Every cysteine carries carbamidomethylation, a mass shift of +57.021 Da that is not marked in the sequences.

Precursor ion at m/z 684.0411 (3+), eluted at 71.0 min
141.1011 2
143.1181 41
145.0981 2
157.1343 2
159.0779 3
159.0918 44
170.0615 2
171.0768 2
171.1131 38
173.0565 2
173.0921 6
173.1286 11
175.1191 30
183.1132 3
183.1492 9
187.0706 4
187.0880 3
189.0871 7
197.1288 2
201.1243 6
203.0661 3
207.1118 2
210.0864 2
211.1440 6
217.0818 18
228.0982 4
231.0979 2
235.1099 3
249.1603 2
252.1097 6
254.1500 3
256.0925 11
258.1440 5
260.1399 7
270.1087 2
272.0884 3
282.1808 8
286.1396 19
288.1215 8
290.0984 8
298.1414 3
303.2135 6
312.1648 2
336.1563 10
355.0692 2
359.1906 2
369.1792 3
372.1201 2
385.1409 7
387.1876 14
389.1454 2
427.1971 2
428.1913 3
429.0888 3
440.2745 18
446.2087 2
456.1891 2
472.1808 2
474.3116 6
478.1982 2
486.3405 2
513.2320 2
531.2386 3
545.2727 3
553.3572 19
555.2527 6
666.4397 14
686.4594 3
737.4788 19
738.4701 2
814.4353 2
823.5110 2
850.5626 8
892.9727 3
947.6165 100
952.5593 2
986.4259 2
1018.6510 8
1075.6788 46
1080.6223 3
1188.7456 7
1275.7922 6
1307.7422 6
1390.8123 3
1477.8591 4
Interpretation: VADTWSDSLGAPLAIIHKR (0.99)
Molecular formula: C92H148N26O27
Precursor mass error: +0.4 ppm
Backbone bonds with an ion: 16 of 18
Peaks accounted for: a2 143.1181; internal-AD-CO 159.0779; immonium W 159.0918; b2 171.1131; internal-SL-CO 173.1286; y1 175.1191; internal-SL-H2O 183.1132; internal-PL-CO 183.1492; internal-AD 187.0706; internal-DT-CO 189.0871; internal-SL 201.1243; internal-SD 203.0661; internal-PL 211.1440; internal-DT 217.0818; a3 258.1440; internal-ADT-H2O 270.1087; internal-SDS-H2O 272.0884; internal-APL 282.1808; b3 286.1396; internal-ADT 288.1215; internal-SDS 290.0984; y2 303.2135; a4 359.1906; b4-H2O 369.1792; b4 387.1876; internal-WSD 389.1454; y3 440.2745; y8²⁺ 474.3116; y4 553.3572; b5-H2O 555.2527; y5 666.4397; y6 737.4788; y7 850.5626; y8 947.6165; y9 1018.6510; y10 1075.6788; y12 1275.7922; y13 1390.8123; y14 1477.8591

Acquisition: Source species: Microbacterium sp. Conditions of this sample: strain: HG3. The digesting enzyme was trypsin. Measurements were performed with Q Exactive HF as the instrument.